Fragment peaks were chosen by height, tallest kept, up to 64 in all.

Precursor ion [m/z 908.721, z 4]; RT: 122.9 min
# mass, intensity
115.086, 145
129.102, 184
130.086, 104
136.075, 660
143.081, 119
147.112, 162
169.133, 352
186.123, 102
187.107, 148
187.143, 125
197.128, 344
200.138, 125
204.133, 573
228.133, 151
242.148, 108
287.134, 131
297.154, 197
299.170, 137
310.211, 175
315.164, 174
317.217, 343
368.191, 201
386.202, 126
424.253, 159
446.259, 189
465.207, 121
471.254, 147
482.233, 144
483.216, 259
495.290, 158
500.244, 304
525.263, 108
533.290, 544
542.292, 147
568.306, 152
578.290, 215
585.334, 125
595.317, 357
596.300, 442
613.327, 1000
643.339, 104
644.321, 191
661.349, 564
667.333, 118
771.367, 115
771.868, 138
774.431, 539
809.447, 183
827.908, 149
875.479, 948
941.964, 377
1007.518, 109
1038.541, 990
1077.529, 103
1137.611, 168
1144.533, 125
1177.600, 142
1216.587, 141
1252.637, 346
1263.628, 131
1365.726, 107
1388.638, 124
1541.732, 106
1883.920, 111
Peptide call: AAATANIPVINAGDGPGEHPTQALLDVYTIQSEIGK
Assignment confidence: 0.99
Modified residues: none
Elemental formula: C159H255N43O54
Calculated monoisotopic mass: 3630.8530 Da
Intensity explained: 82%
Bond coverage: 19 of 35
Measured neutral mass: 3630.855 Da
Residues whose order the peaks leave open: A3-T4, P8-V9, I10-A23
Assigned peaks: a2 = 115.086, y1-H2O = 129.102, y1-NH3 = 130.086, Y immonium = 136.075, b2 = 143.081, y1 = 147.112, int(PV-CO) = 169.133, a3 = 186.123, y2-NH3 = 187.107, int(PV) = 197.128, int(NI-CO) = 200.138, y2 = 204.133, int(NI) = 228.133, int(IQ) = 242.148, int(TAN) = 287.134, b4-H2O = 297.154, int(ANI) = 299.170, int(IPV) = 310.211, b4 = 315.164, y3 = 317.217, b5-H2O = 368.191, b5 = 386.202, int(NIPV) = 424.253, y4 = 446.259, int(EHPT) = 465.207, b6-H2O = 482.233, b6-NH3 = 483.216, int(PVINA) = 495.290, b6 = 500.244, y5 = 533.290, a7 = 585.334, b7-H2O = 595.317, b7-NH3 = 596.300, b7 = 613.327, y6-H2O = 643.339, y6-NH3 = 644.321, y6 = 661.349, y7 = 774.431, b9 = 809.447, y8 = 875.479, y9 = 1038.541, b23²⁺ = 1077.529, y10 = 1137.611, y11 = 1252.637, y12 = 1365.726

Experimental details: Sample conditions: organism: Arabidopsis thaliana; strain: Col-0; material: purified chloroplasts from rosette leaves; time: about 9 weeks after sowing; medium: potting mix, short day (10 h light); extract: PreOmics iST lysis, S-trap tryptic digest. The peptides result from digestion with trypsin. The instrument in this experiment was Q Exactive HF; ions were fragmented by HCD.